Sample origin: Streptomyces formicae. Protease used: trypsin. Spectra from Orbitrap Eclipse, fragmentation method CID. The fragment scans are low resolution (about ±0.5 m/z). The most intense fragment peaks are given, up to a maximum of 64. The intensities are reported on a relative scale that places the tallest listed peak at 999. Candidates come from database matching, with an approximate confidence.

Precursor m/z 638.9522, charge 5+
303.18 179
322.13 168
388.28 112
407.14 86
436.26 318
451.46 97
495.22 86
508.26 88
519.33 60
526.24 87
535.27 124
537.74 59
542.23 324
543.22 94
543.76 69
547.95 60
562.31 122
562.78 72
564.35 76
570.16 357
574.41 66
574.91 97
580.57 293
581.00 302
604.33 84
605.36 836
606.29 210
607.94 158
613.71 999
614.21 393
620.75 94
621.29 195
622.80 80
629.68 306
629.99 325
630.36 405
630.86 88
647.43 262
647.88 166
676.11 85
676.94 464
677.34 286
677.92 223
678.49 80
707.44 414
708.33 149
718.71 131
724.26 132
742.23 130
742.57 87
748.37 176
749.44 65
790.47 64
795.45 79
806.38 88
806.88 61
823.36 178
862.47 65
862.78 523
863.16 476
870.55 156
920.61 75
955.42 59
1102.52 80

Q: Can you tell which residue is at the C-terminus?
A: K, that is, lysine.

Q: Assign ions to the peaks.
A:
| m/z | ion |
|---|---|
| 451.46 | y1 +K[TMTpro] |
| 508.26 | y2 +G |
| 605.36 | y3 +P |
| 303.18 | y3(2+) |
| 519.33 | y4(2+) +K[TMTpro] |
| 676.94 | y7(2+) +ADE |
| 570.16 | y10(3+) +QQV |
| 795.45 | y13(3+) +NK[TMTpro]E |
| 742.57 | b8(2+) |
| 806.38 | b9(2+) +Q |
| 870.55 | b10(2+) +Q |
| 955.42 | b12(2+) +VA |
| 862.78 | b15(3+) +DEK[TMTpro] |
| 606.29 | y3 13C |

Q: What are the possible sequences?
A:
1. [TMTpro]-DEDSGNK[TMTpro]EQQVADEK[TMTpro]PGK[TMTpro] (very strong)

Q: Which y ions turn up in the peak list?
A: y1, y2, y3, y4, y7, y10 and y13.